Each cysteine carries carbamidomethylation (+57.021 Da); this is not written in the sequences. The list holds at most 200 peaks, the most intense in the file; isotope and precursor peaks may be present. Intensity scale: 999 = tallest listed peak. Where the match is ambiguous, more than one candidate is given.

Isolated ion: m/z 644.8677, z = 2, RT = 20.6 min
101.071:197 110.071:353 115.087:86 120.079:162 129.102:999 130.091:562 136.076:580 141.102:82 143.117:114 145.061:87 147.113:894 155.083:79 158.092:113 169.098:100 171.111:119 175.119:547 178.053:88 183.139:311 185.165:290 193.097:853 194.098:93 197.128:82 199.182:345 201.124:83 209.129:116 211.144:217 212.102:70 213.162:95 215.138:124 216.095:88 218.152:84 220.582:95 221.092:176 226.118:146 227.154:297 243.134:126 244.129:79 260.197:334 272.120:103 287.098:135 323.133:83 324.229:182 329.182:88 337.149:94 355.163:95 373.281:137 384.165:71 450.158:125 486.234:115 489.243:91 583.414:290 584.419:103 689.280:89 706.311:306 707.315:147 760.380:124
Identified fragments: y1 (147.113), y2 (260.197), y3 (373.281), y5 (583.414), b2 (221.092), b4 (450.158), b6 (706.311), y1-18 (129.102), b6-17 (689.280), a2 (193.097), PIL internal (324.229), NDKQ internal (486.234), imm Q (101.071), imm Y (136.076), a2 13C (194.098), y5 13C (584.419), b6 13C (707.315)
Best match: GYNDKQPILLK (99%)
Mods: none
Molecular formula: C59H97N15O17
Theoretical neutral mass: 1287.7187 Da
Mass error: +1.7 ppm
Matched intensity: 48%
Protein: Insulin-degrading enzyme (Ide, Q8CGB9)
Observed mass: 1287.721 Da

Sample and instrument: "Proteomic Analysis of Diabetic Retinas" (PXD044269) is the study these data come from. The analysed material came from Mus musculus. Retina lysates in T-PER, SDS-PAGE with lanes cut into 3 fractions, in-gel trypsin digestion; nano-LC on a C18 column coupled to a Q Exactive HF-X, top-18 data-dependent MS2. The proteins were cleaved with trypsin.